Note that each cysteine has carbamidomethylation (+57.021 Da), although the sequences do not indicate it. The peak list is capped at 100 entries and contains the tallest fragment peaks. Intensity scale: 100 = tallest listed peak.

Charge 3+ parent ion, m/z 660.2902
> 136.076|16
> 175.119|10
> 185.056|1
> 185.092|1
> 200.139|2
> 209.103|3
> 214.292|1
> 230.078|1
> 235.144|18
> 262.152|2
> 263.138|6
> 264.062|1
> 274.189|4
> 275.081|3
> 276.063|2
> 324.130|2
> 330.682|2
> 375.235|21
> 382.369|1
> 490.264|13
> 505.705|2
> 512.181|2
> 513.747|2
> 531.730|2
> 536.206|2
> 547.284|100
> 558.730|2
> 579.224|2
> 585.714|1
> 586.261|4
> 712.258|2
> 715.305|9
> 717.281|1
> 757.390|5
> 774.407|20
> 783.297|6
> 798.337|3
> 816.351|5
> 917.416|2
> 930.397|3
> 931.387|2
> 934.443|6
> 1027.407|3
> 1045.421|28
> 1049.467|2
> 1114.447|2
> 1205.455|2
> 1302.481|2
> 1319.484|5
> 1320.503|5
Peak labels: 175.119 -> y1 +R, 274.189 -> y2 +V, 375.235 -> y3 +T, 490.264 -> y4 +D, 547.284 -> y5 +G, 774.407 -> y7 +NI, 934.443 -> y8 +C, 1049.467 -> y9 +D, 263.138 -> b2 +YV, 586.261 -> b5 +AHD, 715.305 -> b6 +E, 816.351 -> b7 +T, 930.397 -> b8 +N, 1045.421 -> b9 +D, 1205.455 -> b10 +C, 1319.484 -> b11 +N, 757.390 -> y7-NH3, 917.416 -> y8-NH3, 798.337 -> b7-H2O, 1027.407 -> b9-H2O, 1302.481 -> b11-NH3, 235.144 -> a2, 209.103 -> int. AH, 230.078 -> int. ND, 275.081 -> int. CN, 276.063 -> int. DC, 324.130 -> int. AHD, 136.076 -> imm Y
Best match: YVAHDETNDCNIGDTVR
Posterior probability: 99%
PTMs: only the fixed ones | Backbone bonds with an ion: 13 of 16 | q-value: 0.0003 | Source protein: Small ribosomal subunit protein uS17 (rpsQ, A0A1M5L8M4) | Position in protein: 47-63 | Taxon: Flavobacterium johnsoniae | Residues the ladder does not order: Y1-V2, A3-D5

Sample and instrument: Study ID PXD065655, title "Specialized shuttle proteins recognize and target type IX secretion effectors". Sample origin: Flavobacterium johnsoniae. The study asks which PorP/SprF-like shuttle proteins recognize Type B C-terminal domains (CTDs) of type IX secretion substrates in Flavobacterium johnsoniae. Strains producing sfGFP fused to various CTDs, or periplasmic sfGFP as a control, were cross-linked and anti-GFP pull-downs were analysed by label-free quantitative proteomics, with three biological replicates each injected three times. Sample conditions: strain: CJ1827 (streptomycin-resistant derivative of ATCC 17061); material: cell lysate; medium: Casitone Yeast Extract (CYE); extract: anti-GFP co-immunoprecipitation after DSSO cross-linking. The digest was prepared with trypsin. The instrument was Q Exactive Plus. Multiply charged fragments may be listed at their singly charged m/z, since the data were charge-deconvoluted.